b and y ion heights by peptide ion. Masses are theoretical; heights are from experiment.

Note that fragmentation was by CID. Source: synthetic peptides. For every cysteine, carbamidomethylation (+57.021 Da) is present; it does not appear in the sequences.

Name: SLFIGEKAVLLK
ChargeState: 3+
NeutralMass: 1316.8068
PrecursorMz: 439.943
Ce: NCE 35
peakList:
  - mz: 147.113
    intensity: 0.10
    ann: "y1"
  - mz: 187.144
    intensity: 0.05
    ann: "y3++"
  - mz: 201.123
    intensity: 6.29
    ann: "b2"
  - mz: 236.678
    intensity: 0.05
    ann: "y4++"
  - mz: 260.197
    intensity: 0.13
    ann: "y2"
  - mz: 272.197
    intensity: 0.05
    ann: "y5++"
  - mz: 336.244
    intensity: 0.11
    ann: "y6++"
  - mz: 348.192
    intensity: 0.77
    ann: "b3"
  - mz: 373.281
    intensity: 1.05
    ann: "y3"
  - mz: 388.221
    intensity: 0.04
    ann: "b7++"
  - mz: 400.766
    intensity: 0.16
    ann: "y7++"
  - mz: 429.276
    intensity: 1.80
    ann: "y8++"
  - mz: 461.276
    intensity: 0.23
    ann: "b4"
  - mz: 472.349
    intensity: 0.17
    ann: "y4"
  - mz: 473.274
    intensity: 0.30
    ann: "b9++"
  - mz: 485.818
    intensity: 3.74
    ann: "y9++"
  - mz: 518.297
    intensity: 0.03
    ann: "b5"
  - mz: 529.816
    intensity: 0.13
    ann: "b10++"
  - mz: 543.386
    intensity: 0.21
    ann: "y5"
  - mz: 559.353
    intensity: 100.00
    ann: "y10++"
  - mz: 586.358
    intensity: 0.07
    ann: "b11++"
  - mz: 615.895
    intensity: 2.06
    ann: "y11++"
  - mz: 647.340
    intensity: 0.06
    ann: "b6"
  - mz: 671.481
    intensity: 0.07
    ann: "y6"
  - mz: 775.435
    intensity: 0.07
    ann: "b7"
  - mz: 846.472
    intensity: 0.10
    ann: "b8"
  - mz: 857.545
    intensity: 0.20
    ann: "y8"
  - mz: 945.540
    intensity: 0.09
    ann: "b9"
  - mz: 1058.625
    intensity: 0.02
    ann: "b10"

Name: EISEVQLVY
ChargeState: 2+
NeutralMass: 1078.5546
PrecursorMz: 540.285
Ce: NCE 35
peakList:
  - mz: 182.081
    intensity: 44.12
    ann: "y1"
  - mz: 243.134
    intensity: 1.63
    ann: "b2"
  - mz: 281.150
    intensity: 5.50
    ann: "y2"
  - mz: 330.166
    intensity: 0.66
    ann: "b3"
  - mz: 394.234
    intensity: 7.96
    ann: "y3"
  - mz: 459.209
    intensity: 10.62
    ann: "b4"
  - mz: 522.292
    intensity: 27.69
    ann: "y4"
  - mz: 558.277
    intensity: 8.72
    ann: "b5"
  - mz: 621.361
    intensity: 2.85
    ann: "y5"
  - mz: 686.336
    intensity: 11.08
    ann: "b6"
  - mz: 750.403
    intensity: 0.96
    ann: "y6"
  - mz: 799.420
    intensity: 13.44
    ann: "b7"
  - mz: 837.435
    intensity: 1.53
    ann: "y7"
  - mz: 898.488
    intensity: 100.00
    ann: "b8"
  - mz: 950.519
    intensity: 0.07
    ann: "y8"

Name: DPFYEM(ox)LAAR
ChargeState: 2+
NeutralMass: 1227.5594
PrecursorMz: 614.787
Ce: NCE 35
peakList:
  - mz: 175.119
    intensity: 2.08
    ann: "y1"
  - mz: 213.087
    intensity: 4.83
    ann: "b2"
  - mz: 246.156
    intensity: 18.64
    ann: "y2"
  - mz: 289.160
    intensity: 0.03
    ann: "y5++"
  - mz: 317.193
    intensity: 16.36
    ann: "y3"
  - mz: 353.681
    intensity: 1.31
    ann: "y6++"
  - mz: 360.155
    intensity: 46.29
    ann: "b3"
  - mz: 430.277
    intensity: 13.94
    ann: "y4"
  - mz: 435.213
    intensity: 2.51
    ann: "y7++"
  - mz: 508.747
    intensity: 71.39
    ann: "y8++"
  - mz: 523.219
    intensity: 28.56
    ann: "b4"
  - mz: 557.273
    intensity: 44.31
    ann: "y9++"
  - mz: 577.313
    intensity: 26.68
    ann: "y5"
  - mz: 652.261
    intensity: 14.27
    ann: "b5"
  - mz: 706.355
    intensity: 100.00
    ann: "y6"
  - mz: 799.297
    intensity: 7.32
    ann: "b6"
  - mz: 869.419
    intensity: 85.99
    ann: "y7"
  - mz: 912.381
    intensity: 15.05
    ann: "b7"
  - mz: 983.418
    intensity: 23.34
    ann: "b8"
  - mz: 1016.487
    intensity: 21.15
    ann: "y8"
  - mz: 1054.455
    intensity: 9.97
    ann: "b9"

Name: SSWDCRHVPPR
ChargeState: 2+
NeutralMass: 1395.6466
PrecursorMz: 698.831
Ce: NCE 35
peakList:
  - mz: 272.172
    intensity: 2.08
    ann: "y2"
  - mz: 303.180
    intensity: 1.19
    ann: "y5++"
  - mz: 361.151
    intensity: 0.42
    ann: "b3"
  - mz: 369.224
    intensity: 21.80
    ann: "y3"
  - mz: 381.230
    intensity: 1.61
    ann: "y6++"
  - mz: 461.245
    intensity: 100.00
    ann: "y7++"
  - mz: 465.188
    intensity: 0.72
    ann: "b7++"
  - mz: 468.293
    intensity: 5.05
    ann: "y4"
  - mz: 476.178
    intensity: 1.19
    ann: "b4"
  - mz: 514.722
    intensity: 1.81
    ann: "b8++"
  - mz: 518.759
    intensity: 4.10
    ann: "y8++"
  - mz: 563.248
    intensity: 0.97
    ann: "b9++"
  - mz: 605.352
    intensity: 14.62
    ann: "y5"
  - mz: 611.775
    intensity: 3.06
    ann: "b10++"
  - mz: 611.799
    intensity: 3.06
    ann: "y9++"
  - mz: 636.208
    intensity: 12.74
    ann: "b5"
  - mz: 655.315
    intensity: 9.03
    ann: "y10++"
  - mz: 761.453
    intensity: 0.85
    ann: "y6"
  - mz: 792.309
    intensity: 5.95
    ann: "b6"
  - mz: 921.484
    intensity: 0.31
    ann: "y7"
  - mz: 929.368
    intensity: 3.18
    ann: "b7"
  - mz: 1028.437
    intensity: 24.15
    ann: "b8"
  - mz: 1036.510
    intensity: 0.18
    ann: "y8"
  - mz: 1125.489
    intensity: 0.90
    ann: "b9"
  - mz: 1222.542
    intensity: 3.53
    ann: "b10"
  - mz: 1222.590
    intensity: 3.53
    ann: "y9"

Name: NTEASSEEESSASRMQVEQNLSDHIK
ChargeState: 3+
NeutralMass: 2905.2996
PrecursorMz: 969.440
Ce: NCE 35
peakList:
  - mz: 300.161
    intensity: 0.45
    ann: "y5++"
  - mz: 345.140
    intensity: 3.93
    ann: "b3"
  - mz: 397.256
    intensity: 7.42
    ann: "y3"
  - mz: 413.725
    intensity: 1.09
    ann: "y7++"
  - mz: 416.178
    intensity: 3.58
    ann: "b4"
  - mz: 503.210
    intensity: 3.55
    ann: "b5"
  - mz: 512.283
    intensity: 3.76
    ann: "y4"
  - mz: 542.275
    intensity: 1.63
    ann: "y9++"
  - mz: 590.242
    intensity: 0.50
    ann: "b6"
  - mz: 591.809
    intensity: 2.01
    ann: "y10++"
  - mz: 599.315
    intensity: 4.38
    ann: "y5"
  - mz: 655.839
    intensity: 0.96
    ann: "y11++"
  - mz: 712.399
    intensity: 5.23
    ann: "y6"
  - mz: 719.284
    intensity: 6.60
    ann: "b7"
  - mz: 721.359
    intensity: 3.88
    ann: "y12++"
  - mz: 733.305
    intensity: 4.91
    ann: "b14++"
  - mz: 799.409
    intensity: 9.25
    ann: "y13++"
  - mz: 826.442
    intensity: 8.68
    ann: "y7"
  - mz: 842.925
    intensity: 11.71
    ann: "y14++"
  - mz: 862.855
    intensity: 9.30
    ann: "b16++"
  - mz: 878.444
    intensity: 11.70
    ann: "y15++"
  - mz: 912.389
    intensity: 15.33
    ann: "b17++"
  - mz: 921.960
    intensity: 15.69
    ann: "y16++"
  - mz: 954.500
    intensity: 11.34
    ann: "y8"
  - mz: 976.911
    intensity: 2.66
    ann: "b18++"
  - mz: 977.369
    intensity: 2.06
    ann: "b9"
  - mz: 1029.997
    intensity: 21.89
    ann: "y18++"
  - mz: 1040.940
    intensity: 1.91
    ann: "b19++"
  - mz: 1064.401
    intensity: 2.44
    ann: "b10"
  - mz: 1083.543
    intensity: 16.60
    ann: "y9"
  - mz: 1094.519
    intensity: 39.45
    ann: "y19++"
  - mz: 1151.433
    intensity: 2.84
    ann: "b11"
  - mz: 1154.503
    intensity: 4.70
    ann: "b21++"
  - mz: 1159.040
    intensity: 25.73
    ann: "y20++"
  - mz: 1182.611
    intensity: 14.47
    ann: "y10"
  - mz: 1198.019
    intensity: 1.19
    ann: "b22++"
  - mz: 1202.556
    intensity: 50.39
    ann: "y21++"
  - mz: 1222.471
    intensity: 2.53
    ann: "b12"
  - mz: 1246.072
    intensity: 100.00
    ann: "y22++"
  - mz: 1255.533
    intensity: 3.58
    ann: "b23++"
  - mz: 1281.590
    intensity: 93.75
    ann: "y23++"
  - mz: 1309.503
    intensity: 4.19
    ann: "b13"
  - mz: 1310.670
    intensity: 2.59
    ann: "y11"
  - mz: 1324.062
    intensity: 8.75
    ann: "b24++"
  - mz: 1346.112
    intensity: 44.56
    ann: "y24++"
  - mz: 1380.604
    intensity: 10.42
    ann: "b25++"
  - mz: 1396.636
    intensity: 0.88
    ann: "y25++"
  - mz: 1465.604
    intensity: 2.66
    ann: "b14"
  - mz: 1596.644
    intensity: 1.58
    ann: "b15"
  - mz: 1597.812
    intensity: 1.11
    ann: "y13"
  - mz: 1724.703
    intensity: 0.39
    ann: "b16"
  - mz: 1823.771
    intensity: 0.90
    ann: "b17"

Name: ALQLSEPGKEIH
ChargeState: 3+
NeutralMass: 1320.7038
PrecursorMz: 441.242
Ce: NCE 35
peakList:
  - mz: 156.077
    intensity: 0.49
    ann: "y1"
  - mz: 185.128
    intensity: 9.22
    ann: "b2"
  - mz: 263.653
    intensity: 0.06
    ann: "y4++"
  - mz: 269.161
    intensity: 1.23
    ann: "y2"
  - mz: 292.164
    intensity: 0.05
    ann: "y5++"
  - mz: 313.187
    intensity: 6.04
    ann: "b3"
  - mz: 340.690
    intensity: 6.55
    ann: "y6++"
  - mz: 398.203
    intensity: 0.56
    ann: "y3"
  - mz: 405.211
    intensity: 2.15
    ann: "y7++"
  - mz: 426.271
    intensity: 3.00
    ann: "b4"
  - mz: 448.727
    intensity: 8.34
    ann: "y8++"
  - mz: 505.269
    intensity: 30.05
    ann: "y9++"
  - mz: 513.303
    intensity: 0.74
    ann: "b5"
  - mz: 526.298
    intensity: 0.05
    ann: "y4"
  - mz: 527.282
    intensity: 0.55
    ann: "b10++"
  - mz: 569.299
    intensity: 100.00
    ann: "y10++"
  - mz: 583.320
    intensity: 0.17
    ann: "y5"
  - mz: 625.841
    intensity: 0.99
    ann: "y11++"
  - mz: 642.346
    intensity: 0.31
    ann: "b6"
  - mz: 680.373
    intensity: 1.46
    ann: "y6"
  - mz: 796.420
    intensity: 0.01
    ann: "b8"
  - mz: 809.415
    intensity: 0.05
    ann: "y7"
  - mz: 896.447
    intensity: 0.29
    ann: "y8"
  - mz: 924.515
    intensity: 0.03
    ann: "b9"
  - mz: 1053.557
    intensity: 0.02
    ann: "b10"

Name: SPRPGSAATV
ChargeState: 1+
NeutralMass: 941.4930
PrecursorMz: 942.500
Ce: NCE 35
peakList:
  - mz: 290.171
    intensity: 0.82
    ann: "y3"
  - mz: 341.193
    intensity: 19.81
    ann: "b3"
  - mz: 361.208
    intensity: 4.50
    ann: "y4"
  - mz: 438.246
    intensity: 1.41
    ann: "b4"
  - mz: 448.240
    intensity: 0.79
    ann: "y5"
  - mz: 495.267
    intensity: 2.75
    ann: "b5"
  - mz: 505.262
    intensity: 0.91
    ann: "y6"
  - mz: 582.299
    intensity: 3.43
    ann: "b6"
  - mz: 602.314
    intensity: 65.87
    ann: "y7"
  - mz: 653.337
    intensity: 6.46
    ann: "b7"
  - mz: 724.374
    intensity: 14.40
    ann: "b8"
  - mz: 758.416
    intensity: 100.00
    ann: "y8"
  - mz: 825.421
    intensity: 21.88
    ann: "b9"
  - mz: 855.468
    intensity: 14.77
    ann: "y9"

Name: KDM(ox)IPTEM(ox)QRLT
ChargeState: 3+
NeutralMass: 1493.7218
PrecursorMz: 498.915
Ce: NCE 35
peakList:
  - mz: 195.129
    intensity: 0.61
    ann: "y3++"
  - mz: 196.086
    intensity: 0.33
    ann: "b3++"
  - mz: 233.150
    intensity: 7.28
    ann: "y2"
  - mz: 244.129
    intensity: 4.43
    ann: "b2"
  - mz: 252.628
    intensity: 0.47
    ann: "b4++"
  - mz: 259.158
    intensity: 3.28
    ann: "y4++"
  - mz: 301.154
    intensity: 4.22
    ann: "b5++"
  - mz: 351.678
    intensity: 4.36
    ann: "b6++"
  - mz: 389.251
    intensity: 23.83
    ann: "y3"
  - mz: 391.165
    intensity: 6.65
    ann: "b3"
  - mz: 416.199
    intensity: 36.43
    ann: "b7++"
  - mz: 447.721
    intensity: 4.46
    ann: "y7++"
  - mz: 496.247
    intensity: 0.31
    ann: "y8++"
  - mz: 504.249
    intensity: 100.00
    ann: "b4"
  - mz: 517.309
    intensity: 73.54
    ann: "y4"
  - mz: 552.790
    intensity: 2.31
    ann: "y9++"
  - mz: 553.746
    intensity: 11.49
    ann: "b9++"
  - mz: 601.301
    intensity: 5.24
    ann: "b5"
  - mz: 626.307
    intensity: 4.06
    ann: "y10++"
  - mz: 631.797
    intensity: 13.39
    ann: "b10++"
  - mz: 664.345
    intensity: 54.10
    ann: "y5"
  - mz: 683.821
    intensity: 1.75
    ann: "y11++"
  - mz: 688.339
    intensity: 67.53
    ann: "b11++"
  - mz: 702.349
    intensity: 5.68
    ann: "b6"
  - mz: 793.387
    intensity: 6.49
    ann: "y6"
  - mz: 831.392
    intensity: 8.14
    ann: "b7"
  - mz: 894.435
    intensity: 1.55
    ann: "y7"
  - mz: 978.427
    intensity: 0.40
    ann: "b8"
  - mz: 991.488
    intensity: 0.17
    ann: "y8"

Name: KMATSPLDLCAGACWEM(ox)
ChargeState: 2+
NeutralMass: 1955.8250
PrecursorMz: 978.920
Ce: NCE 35
peakList:
  - mz: 295.096
    intensity: 3.72
    ann: "y2"
  - mz: 331.180
    intensity: 2.28
    ann: "b3"
  - mz: 422.715
    intensity: 1.04
    ann: "b8++"
  - mz: 432.228
    intensity: 7.48
    ann: "b4"
  - mz: 479.257
    intensity: 2.62
    ann: "b9++"
  - mz: 481.175
    intensity: 21.84
    ann: "y3"
  - mz: 519.260
    intensity: 25.81
    ann: "b5"
  - mz: 559.273
    intensity: 1.61
    ann: "b10++"
  - mz: 616.312
    intensity: 3.06
    ann: "b6"
  - mz: 623.302
    intensity: 10.82
    ann: "b12++"
  - mz: 641.206
    intensity: 42.04
    ann: "y4"
  - mz: 712.243
    intensity: 12.17
    ann: "y5"
  - mz: 729.396
    intensity: 31.88
    ann: "b7"
  - mz: 738.836
    intensity: 6.16
    ann: "b14++"
  - mz: 769.264
    intensity: 46.44
    ann: "y6"
  - mz: 831.875
    intensity: 11.99
    ann: "b15++"
  - mz: 840.302
    intensity: 65.19
    ann: "y7"
  - mz: 844.423
    intensity: 61.47
    ann: "b8"
  - mz: 896.397
    intensity: 80.18
    ann: "b16++"
  - mz: 957.507
    intensity: 100.00
    ann: "b9"
  - mz: 1000.332
    intensity: 56.35
    ann: "y8"
  - mz: 1113.416
    intensity: 48.75
    ann: "y9"
  - mz: 1117.538
    intensity: 52.88
    ann: "b10"
  - mz: 1188.575
    intensity: 80.57
    ann: "b11"
  - mz: 1228.443
    intensity: 25.20
    ann: "y10"
  - mz: 1245.597
    intensity: 17.02
    ann: "b12"
  - mz: 1316.634
    intensity: 73.93
    ann: "b13"
  - mz: 1341.527
    intensity: 2.59
    ann: "y11"
  - mz: 1438.580
    intensity: 58.30
    ann: "y12"
  - mz: 1476.664
    intensity: 40.09
    ann: "b14"
  - mz: 1525.612
    intensity: 21.66
    ann: "y13"
  - mz: 1626.660
    intensity: 7.38
    ann: "y14"
  - mz: 1662.744
    intensity: 22.42
    ann: "b15"
  - mz: 1697.697
    intensity: 6.24
    ann: "y15"
  - mz: 1791.786
    intensity: 3.99
    ann: "b16"
  - mz: 1828.737
    intensity: 0.16
    ann: "y16"

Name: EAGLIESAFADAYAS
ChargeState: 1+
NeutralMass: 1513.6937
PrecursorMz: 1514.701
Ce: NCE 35
peakList:
  - mz: 484.277
    intensity: 1.71
    ann: "b5"
  - mz: 597.251
    intensity: 1.90
    ann: "y6"
  - mz: 613.319
    intensity: 3.42
    ann: "b6"
  - mz: 700.351
    intensity: 1.28
    ann: "b7"
  - mz: 744.320
    intensity: 4.99
    ann: "y7"
  - mz: 771.388
    intensity: 10.33
    ann: "b8"
  - mz: 815.357
    intensity: 6.15
    ann: "y8"
  - mz: 902.389
    intensity: 5.18
    ann: "y9"
  - mz: 918.457
    intensity: 14.34
    ann: "b9"
  - mz: 989.494
    intensity: 16.89
    ann: "b10"
  - mz: 1031.432
    intensity: 5.50
    ann: "y10"
  - mz: 1104.521
    intensity: 27.10
    ann: "b11"
  - mz: 1144.516
    intensity: 2.49
    ann: "y11"
  - mz: 1175.558
    intensity: 53.12
    ann: "b12"
  - mz: 1257.600
    intensity: 1.90
    ann: "y12"
  - mz: 1314.621
    intensity: 3.97
    ann: "y13"
  - mz: 1338.621
    intensity: 100.00
    ann: "b13"
  - mz: 1385.658
    intensity: 0.50
    ann: "y14"
  - mz: 1409.658
    intensity: 93.12
    ann: "b14"

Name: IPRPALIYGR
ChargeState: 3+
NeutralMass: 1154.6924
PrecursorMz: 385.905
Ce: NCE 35
peakList:
  - mz: 175.119
    intensity: 0.72
    ann: "y1"
  - mz: 184.126
    intensity: 0.02
    ann: "b3++"
  - mz: 198.106
    intensity: 5.17
    ann: "y3++"
  - mz: 211.144
    intensity: 0.61
    ann: "b2"
  - mz: 232.140
    intensity: 9.54
    ann: "y2"
  - mz: 254.648
    intensity: 14.34
    ann: "y4++"
  - mz: 268.171
    intensity: 1.98
    ann: "b5++"
  - mz: 311.190
    intensity: 10.13
    ann: "y5++"
  - mz: 324.713
    intensity: 18.42
    ann: "b6++"
  - mz: 367.245
    intensity: 14.67
    ann: "b3"
  - mz: 381.255
    intensity: 0.04
    ann: "b7++"
  - mz: 395.204
    intensity: 52.10
    ann: "y3"
  - mz: 395.235
    intensity: 52.10
    ann: "y7++"
  - mz: 462.787
    intensity: 5.80
    ann: "b8++"
  - mz: 464.298
    intensity: 0.27
    ann: "b4"
  - mz: 473.285
    intensity: 6.04
    ann: "y8++"
  - mz: 508.288
    intensity: 16.42
    ann: "y4"
  - mz: 521.811
    intensity: 100.00
    ann: "y9++"
  - mz: 535.335
    intensity: 8.89
    ann: "b5"
  - mz: 621.372
    intensity: 0.40
    ann: "y5"
  - mz: 648.419
    intensity: 35.42
    ann: "b6"
  - mz: 761.503
    intensity: 4.06
    ann: "b7"
  - mz: 789.462
    intensity: 0.10
    ann: "y7"

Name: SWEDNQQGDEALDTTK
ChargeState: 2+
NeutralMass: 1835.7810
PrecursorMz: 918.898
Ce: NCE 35
peakList:
  - mz: 274.119
    intensity: 6.08
    ann: "b2"
  - mz: 349.208
    intensity: 14.06
    ann: "y3"
  - mz: 403.161
    intensity: 6.03
    ann: "b3"
  - mz: 464.235
    intensity: 40.80
    ann: "y4"
  - mz: 475.227
    intensity: 0.26
    ann: "y9++"
  - mz: 518.188
    intensity: 6.47
    ann: "b4"
  - mz: 539.257
    intensity: 0.78
    ann: "y10++"
  - mz: 577.319
    intensity: 27.37
    ann: "y5"
  - mz: 603.286
    intensity: 0.51
    ann: "y11++"
  - mz: 632.231
    intensity: 7.73
    ann: "b5"
  - mz: 648.356
    intensity: 29.61
    ann: "y6"
  - mz: 660.307
    intensity: 2.08
    ann: "y12++"
  - mz: 760.290
    intensity: 19.17
    ann: "b6"
  - mz: 777.399
    intensity: 26.44
    ann: "y7"
  - mz: 782.342
    intensity: 36.96
    ann: "y14++"
  - mz: 875.382
    intensity: 5.21
    ann: "y15++"
  - mz: 888.348
    intensity: 22.79
    ann: "b7"
  - mz: 892.426
    intensity: 23.47
    ann: "y8"
  - mz: 945.370
    intensity: 2.17
    ann: "b8"
  - mz: 949.447
    intensity: 100.00
    ann: "y9"
  - mz: 1060.397
    intensity: 36.60
    ann: "b9"
  - mz: 1077.506
    intensity: 53.61
    ann: "y10"
  - mz: 1189.439
    intensity: 11.11
    ann: "b10"
  - mz: 1205.564
    intensity: 14.27
    ann: "y11"
  - mz: 1260.476
    intensity: 9.22
    ann: "b11"
  - mz: 1319.607
    intensity: 22.55
    ann: "y12"
  - mz: 1373.560
    intensity: 17.68
    ann: "b12"
  - mz: 1434.634
    intensity: 34.45
    ann: "y13"
  - mz: 1488.587
    intensity: 14.60
    ann: "b13"
  - mz: 1563.677
    intensity: 11.96
    ann: "y14"
  - mz: 1589.635
    intensity: 5.15
    ann: "b14"
  - mz: 1690.683
    intensity: 3.38
    ann: "b15"